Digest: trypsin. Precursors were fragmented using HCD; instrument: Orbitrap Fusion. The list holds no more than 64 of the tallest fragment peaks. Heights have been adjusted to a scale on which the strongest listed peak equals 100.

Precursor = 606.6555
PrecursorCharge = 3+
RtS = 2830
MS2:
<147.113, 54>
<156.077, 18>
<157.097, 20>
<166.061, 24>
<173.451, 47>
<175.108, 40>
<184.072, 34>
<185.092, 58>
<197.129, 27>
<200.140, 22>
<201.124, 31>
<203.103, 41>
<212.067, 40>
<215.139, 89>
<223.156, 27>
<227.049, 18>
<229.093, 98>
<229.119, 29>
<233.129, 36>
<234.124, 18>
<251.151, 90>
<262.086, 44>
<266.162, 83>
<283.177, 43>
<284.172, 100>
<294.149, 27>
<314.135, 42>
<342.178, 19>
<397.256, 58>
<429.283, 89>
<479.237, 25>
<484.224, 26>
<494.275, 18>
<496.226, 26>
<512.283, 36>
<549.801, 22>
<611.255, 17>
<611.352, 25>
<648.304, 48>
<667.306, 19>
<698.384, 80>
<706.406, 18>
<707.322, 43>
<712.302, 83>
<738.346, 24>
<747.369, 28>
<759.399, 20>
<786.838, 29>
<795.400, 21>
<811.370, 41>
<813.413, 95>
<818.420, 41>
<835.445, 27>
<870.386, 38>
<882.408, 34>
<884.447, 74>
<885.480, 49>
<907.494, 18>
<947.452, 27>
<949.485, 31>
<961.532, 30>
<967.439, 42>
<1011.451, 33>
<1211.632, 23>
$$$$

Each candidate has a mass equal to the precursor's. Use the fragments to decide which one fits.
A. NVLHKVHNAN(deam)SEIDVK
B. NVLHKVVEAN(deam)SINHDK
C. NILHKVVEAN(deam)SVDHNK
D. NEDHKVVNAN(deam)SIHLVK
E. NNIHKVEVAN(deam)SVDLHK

Candidate E.

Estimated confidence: 0.99
Explained peaks:
* 147.11 = y1
* 212.07 = b2-NH3
* 229.09 = b2
* 266.16 = y2-H2O
* 284.17 = y2
* 342.18 = b3
* 397.26 = y3
* 479.24 = b4
* 494.28 = y4-H2O
* 512.28 = y4
* 611.35 = y5
* 698.38 = y6
* 706.41 = b6
* 795.40 = y7-H2O
* 813.41 = y7
* 818.42 = b7-NH3
* 835.45 = b7
* 884.45 = y8
* 1211.63 = y11